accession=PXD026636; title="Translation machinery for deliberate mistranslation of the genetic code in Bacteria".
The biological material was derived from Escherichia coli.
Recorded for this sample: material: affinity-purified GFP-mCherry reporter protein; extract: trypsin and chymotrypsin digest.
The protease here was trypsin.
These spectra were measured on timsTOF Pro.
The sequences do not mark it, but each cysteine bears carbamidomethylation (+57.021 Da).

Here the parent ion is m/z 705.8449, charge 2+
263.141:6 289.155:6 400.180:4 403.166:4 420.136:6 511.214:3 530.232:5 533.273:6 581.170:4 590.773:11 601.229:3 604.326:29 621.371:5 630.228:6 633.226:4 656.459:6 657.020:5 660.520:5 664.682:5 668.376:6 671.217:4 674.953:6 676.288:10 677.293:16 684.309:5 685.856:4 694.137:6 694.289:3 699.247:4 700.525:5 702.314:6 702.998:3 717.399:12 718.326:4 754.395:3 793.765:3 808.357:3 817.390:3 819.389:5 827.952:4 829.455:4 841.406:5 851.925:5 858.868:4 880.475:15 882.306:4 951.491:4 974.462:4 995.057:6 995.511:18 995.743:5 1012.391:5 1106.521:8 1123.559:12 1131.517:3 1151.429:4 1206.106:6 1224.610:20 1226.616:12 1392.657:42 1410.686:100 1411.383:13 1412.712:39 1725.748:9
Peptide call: WTQDYIAIMGGR
Confidence: secure
Modifications: none
Chemical formula: C63H95N17O18S
Mass error: -0.7 ppm
Bond coverage: 6 of 11
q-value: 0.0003
Protein match: Bifunctional polyhydroxybutyrate synthase / ABC transporter periplasmic binding protein (ydcS, P76108)
Position in protein: 370-381
Species: Escherichia coli
Fragment annotation:
604.33: y(6)
694.29: b(5)
880.48: y(8)
974.46: b(8)-NH3
995.51: y(9)
1106.52: y(10)-NH3
1123.56: y(10)
1224.61: y(11)
1410.69: precursor